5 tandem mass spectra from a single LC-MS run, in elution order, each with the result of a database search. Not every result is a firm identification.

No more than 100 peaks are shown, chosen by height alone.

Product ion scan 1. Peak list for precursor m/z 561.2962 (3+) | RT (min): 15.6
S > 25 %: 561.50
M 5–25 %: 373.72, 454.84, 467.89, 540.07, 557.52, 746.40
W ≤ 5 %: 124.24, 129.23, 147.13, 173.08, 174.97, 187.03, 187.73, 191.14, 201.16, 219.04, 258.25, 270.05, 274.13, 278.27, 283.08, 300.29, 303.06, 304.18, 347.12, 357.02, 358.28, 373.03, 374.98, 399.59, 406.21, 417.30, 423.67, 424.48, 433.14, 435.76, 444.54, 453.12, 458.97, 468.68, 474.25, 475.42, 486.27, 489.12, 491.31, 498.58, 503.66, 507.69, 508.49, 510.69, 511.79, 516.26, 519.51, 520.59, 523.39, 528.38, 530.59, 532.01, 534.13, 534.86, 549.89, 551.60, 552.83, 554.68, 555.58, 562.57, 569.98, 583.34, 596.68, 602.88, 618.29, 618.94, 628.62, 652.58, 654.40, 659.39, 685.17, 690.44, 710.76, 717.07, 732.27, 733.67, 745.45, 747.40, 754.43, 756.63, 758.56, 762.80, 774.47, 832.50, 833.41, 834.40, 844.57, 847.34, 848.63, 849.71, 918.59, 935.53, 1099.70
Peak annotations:
174.97: y1
304.18: y2
454.84: b8++
583.34: b5
618.94: b11++
628.62: y11++
654.40: b12++
745.45: b14-H2O++
754.43: b14++
774.47: y7
Peptide candidates:
1. VRGNRPIDQAEAAER (confidence 0.70)
2. none of these (confidence 0.30)

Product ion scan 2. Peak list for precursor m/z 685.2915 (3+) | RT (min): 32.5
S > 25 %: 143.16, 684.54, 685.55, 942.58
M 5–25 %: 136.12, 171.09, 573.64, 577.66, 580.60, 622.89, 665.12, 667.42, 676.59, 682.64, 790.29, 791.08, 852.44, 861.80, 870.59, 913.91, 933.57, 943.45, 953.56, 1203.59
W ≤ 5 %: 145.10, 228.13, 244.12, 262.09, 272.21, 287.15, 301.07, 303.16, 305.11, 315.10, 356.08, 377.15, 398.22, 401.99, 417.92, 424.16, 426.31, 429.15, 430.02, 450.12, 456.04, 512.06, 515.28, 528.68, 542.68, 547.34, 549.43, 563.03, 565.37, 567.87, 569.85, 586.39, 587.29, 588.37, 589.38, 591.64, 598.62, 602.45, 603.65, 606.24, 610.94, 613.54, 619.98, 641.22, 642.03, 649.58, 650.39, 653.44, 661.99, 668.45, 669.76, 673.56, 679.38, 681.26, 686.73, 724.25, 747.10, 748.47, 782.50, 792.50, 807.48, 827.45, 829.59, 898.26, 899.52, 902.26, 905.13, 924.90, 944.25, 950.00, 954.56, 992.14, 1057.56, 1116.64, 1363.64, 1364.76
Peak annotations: -
Peptide candidates: no reliable match

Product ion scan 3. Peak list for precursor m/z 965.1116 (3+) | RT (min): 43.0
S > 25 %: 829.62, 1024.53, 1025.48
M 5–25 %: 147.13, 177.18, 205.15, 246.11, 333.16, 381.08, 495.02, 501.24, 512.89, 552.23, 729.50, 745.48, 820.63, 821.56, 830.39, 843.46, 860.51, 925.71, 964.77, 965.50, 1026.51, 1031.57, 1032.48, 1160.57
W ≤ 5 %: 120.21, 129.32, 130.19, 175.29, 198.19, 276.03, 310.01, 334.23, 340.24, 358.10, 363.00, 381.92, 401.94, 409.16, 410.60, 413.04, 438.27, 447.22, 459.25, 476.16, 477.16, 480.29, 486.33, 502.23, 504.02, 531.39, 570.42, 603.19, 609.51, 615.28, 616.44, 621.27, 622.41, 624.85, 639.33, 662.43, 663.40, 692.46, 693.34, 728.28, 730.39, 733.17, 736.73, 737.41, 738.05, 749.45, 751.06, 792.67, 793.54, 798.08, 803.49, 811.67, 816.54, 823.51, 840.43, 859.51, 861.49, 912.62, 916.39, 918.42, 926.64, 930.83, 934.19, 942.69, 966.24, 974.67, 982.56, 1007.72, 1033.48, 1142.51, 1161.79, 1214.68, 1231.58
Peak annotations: -
Peptide candidates: no peptide assigned

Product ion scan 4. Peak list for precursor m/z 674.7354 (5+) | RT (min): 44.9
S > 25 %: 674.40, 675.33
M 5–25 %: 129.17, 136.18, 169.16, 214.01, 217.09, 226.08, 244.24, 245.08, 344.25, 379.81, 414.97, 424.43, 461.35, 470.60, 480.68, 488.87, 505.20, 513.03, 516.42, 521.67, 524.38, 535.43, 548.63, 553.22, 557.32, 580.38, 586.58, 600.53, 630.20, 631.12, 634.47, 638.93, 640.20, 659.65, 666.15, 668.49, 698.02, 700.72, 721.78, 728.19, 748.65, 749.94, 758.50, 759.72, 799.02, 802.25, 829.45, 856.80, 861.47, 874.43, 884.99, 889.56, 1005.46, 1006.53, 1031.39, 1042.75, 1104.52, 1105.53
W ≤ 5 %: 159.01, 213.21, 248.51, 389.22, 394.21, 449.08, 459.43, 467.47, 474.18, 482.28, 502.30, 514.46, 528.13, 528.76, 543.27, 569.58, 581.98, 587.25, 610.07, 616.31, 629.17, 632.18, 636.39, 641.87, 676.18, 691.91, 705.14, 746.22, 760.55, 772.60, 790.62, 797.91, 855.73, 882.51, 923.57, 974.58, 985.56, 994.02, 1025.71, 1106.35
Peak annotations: -
Peptide candidates: no reliable match

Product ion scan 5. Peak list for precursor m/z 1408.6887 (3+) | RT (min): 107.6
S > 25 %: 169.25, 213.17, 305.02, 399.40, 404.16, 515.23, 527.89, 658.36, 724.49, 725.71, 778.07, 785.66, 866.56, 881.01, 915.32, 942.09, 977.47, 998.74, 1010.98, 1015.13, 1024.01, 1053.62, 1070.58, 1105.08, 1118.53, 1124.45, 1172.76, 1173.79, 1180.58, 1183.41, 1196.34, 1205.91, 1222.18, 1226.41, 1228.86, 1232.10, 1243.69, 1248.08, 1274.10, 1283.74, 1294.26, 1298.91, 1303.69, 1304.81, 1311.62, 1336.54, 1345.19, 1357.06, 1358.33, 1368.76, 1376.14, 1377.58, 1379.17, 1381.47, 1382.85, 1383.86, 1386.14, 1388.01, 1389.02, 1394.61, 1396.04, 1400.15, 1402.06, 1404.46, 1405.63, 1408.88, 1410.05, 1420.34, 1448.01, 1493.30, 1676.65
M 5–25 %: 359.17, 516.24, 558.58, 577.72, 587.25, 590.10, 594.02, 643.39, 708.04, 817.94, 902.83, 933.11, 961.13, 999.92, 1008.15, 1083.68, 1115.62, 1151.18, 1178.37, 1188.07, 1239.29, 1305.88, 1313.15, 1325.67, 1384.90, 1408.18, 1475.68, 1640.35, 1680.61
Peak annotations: -
Peptide candidates: no peptide assigned

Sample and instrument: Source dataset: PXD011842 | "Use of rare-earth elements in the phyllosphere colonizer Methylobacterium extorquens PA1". Material from Methylorubrum extorquens PA1 was analysed. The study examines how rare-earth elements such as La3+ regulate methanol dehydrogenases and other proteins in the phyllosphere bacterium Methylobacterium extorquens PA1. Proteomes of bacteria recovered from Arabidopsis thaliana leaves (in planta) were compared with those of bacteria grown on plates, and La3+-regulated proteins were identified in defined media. Sample conditions: strain: PA1; material: bacterial cells; setting: in planta (Arabidopsis thaliana phyllosphere). Digested with trypsin. Instrument: Orbitrap Fusion, HCD. Fragment masses are of low resolution, good to about 0.5 m/z.